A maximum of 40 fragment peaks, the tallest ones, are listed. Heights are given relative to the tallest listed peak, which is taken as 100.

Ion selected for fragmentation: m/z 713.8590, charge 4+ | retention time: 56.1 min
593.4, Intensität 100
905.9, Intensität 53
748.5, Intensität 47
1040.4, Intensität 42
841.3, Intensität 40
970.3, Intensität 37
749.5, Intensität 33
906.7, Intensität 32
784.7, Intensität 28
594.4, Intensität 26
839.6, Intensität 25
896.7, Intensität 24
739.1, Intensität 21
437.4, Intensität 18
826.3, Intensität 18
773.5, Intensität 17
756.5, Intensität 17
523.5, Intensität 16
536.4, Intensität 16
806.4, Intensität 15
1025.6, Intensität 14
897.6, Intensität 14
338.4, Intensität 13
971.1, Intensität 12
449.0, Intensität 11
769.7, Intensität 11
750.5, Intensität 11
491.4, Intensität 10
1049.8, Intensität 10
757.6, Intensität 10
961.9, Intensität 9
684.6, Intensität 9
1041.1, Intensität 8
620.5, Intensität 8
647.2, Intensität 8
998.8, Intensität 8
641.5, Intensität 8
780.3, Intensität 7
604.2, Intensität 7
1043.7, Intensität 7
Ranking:
- (itraq8)-SVEEFQC(cam)LNRIEEGTYGVVYR | 99%
Calculated monoisotopic mass: 2851.4117 Da
Precursor error: -1.7 ppm
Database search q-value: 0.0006
Neutral mass: 2851.407 Da
Order not shown by the fragments: S1-V2, E4-R10, Y20-R21
Marked peaks:
  338.4 y2
  437.4 y3
  536.4 y4
  593.4 y5
  756.5 y6
  1043.7 y9
  491.4 b2
  620.5 b3
  784.7 b10²⁺
  841.3 b11²⁺
  905.9 b12²⁺
  970.3 b13²⁺
  998.8 b14²⁺
  839.6 y7-H2O
  1025.6 y9-H2O
  769.7 y13-H2O²⁺
  1040.4 b15-H2O²⁺
  449.0 b5²⁺ or y8-H2O²⁺
  594.4 y5 M+1
  757.6 y6 M+1

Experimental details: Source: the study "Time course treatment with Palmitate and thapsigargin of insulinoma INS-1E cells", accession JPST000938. The sample is from Rattus rattus. Sample conditions: material: INS-1E insulinoma cells; strain: INS-1E. Peptides were generated by digestion with trypsin. Fragment spectra were generated by CID and measured on LTQ Orbitrap Velos. Fragment tolerance: 0.5 m/z.